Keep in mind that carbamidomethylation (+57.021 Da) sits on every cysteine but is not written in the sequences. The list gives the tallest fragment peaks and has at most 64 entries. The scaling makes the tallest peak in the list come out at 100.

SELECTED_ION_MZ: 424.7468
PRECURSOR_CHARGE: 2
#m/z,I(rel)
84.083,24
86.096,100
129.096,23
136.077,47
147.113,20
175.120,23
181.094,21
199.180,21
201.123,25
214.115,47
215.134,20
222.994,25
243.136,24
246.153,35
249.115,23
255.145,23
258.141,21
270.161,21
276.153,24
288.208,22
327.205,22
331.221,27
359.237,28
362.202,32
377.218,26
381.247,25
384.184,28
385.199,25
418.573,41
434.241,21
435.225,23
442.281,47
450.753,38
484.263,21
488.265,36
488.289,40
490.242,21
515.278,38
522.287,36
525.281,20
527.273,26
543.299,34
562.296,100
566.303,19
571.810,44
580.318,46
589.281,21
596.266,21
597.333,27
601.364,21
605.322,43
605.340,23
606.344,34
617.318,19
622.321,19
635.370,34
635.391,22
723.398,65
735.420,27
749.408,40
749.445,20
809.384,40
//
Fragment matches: imm(L/I) (86.10), y1 (147.11), b2 (214.12), y2-H2O (258.14), y2 (276.15), b3 (327.21), y4 (522.29), y5 (635.37), y6 (749.41)
Proposed peptide: VNLVFEK [0.98]
Modified residues: none
Monoisotopic mass: 847.4804 Da
Precursor error: -1.5 ppm
Share of listed intensity explained: 18%
Source protein: Cingulin-like protein 1 (CGNL1, Q0VF96)
Position in protein: 578-584

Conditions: In terms of species, the sample is from Homo sapiens. Protease for the digest: trypsin. MS used: TripleTOF 5600.